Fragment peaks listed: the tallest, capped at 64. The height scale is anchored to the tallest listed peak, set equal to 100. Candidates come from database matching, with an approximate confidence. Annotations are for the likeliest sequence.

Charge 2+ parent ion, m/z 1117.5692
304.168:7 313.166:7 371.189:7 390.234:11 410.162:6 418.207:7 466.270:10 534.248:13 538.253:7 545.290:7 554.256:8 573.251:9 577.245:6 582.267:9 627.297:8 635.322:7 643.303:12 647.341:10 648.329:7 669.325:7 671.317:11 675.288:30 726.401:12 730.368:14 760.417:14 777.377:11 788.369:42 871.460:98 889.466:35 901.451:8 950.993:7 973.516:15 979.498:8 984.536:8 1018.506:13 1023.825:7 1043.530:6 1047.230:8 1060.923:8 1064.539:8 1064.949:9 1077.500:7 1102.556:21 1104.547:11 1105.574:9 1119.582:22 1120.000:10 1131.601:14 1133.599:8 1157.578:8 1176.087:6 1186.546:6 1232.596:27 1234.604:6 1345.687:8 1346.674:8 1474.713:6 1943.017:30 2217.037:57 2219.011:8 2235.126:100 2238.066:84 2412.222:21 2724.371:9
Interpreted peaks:
871.460 → y8
1232.596 → y11 +EMT
1345.687 → y12 +L
1474.713 → y13 +E
979.498 → y18(2+)
390.234 → b3 +LYL
647.341 → b6 +AGE
760.417 → b7 +L
889.466 → b8 +E
1131.601 → b10 +LE
984.536 → b9-H2O
Sequence: LYLAGELELEMTPQGTLAER, highly likely
Modifications: none | Elemental formula: C98H160N24O33S | Calculated monoisotopic mass: 2233.1300 Da | Error: -2.8 ppm | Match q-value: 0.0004

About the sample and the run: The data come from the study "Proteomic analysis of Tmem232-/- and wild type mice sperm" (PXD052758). The sample comes from Mus musculus. The sample: material: sperm from caudal epididymis; time: 8 weeks old; multiplexed genotypes: Tmem232 knockout and wild type. Proteins were digested with trypsin. Acquisition instrument: timsTOF Pro. Fragment peaks have been charge-reduced to 1+ wherever their charge could be determined.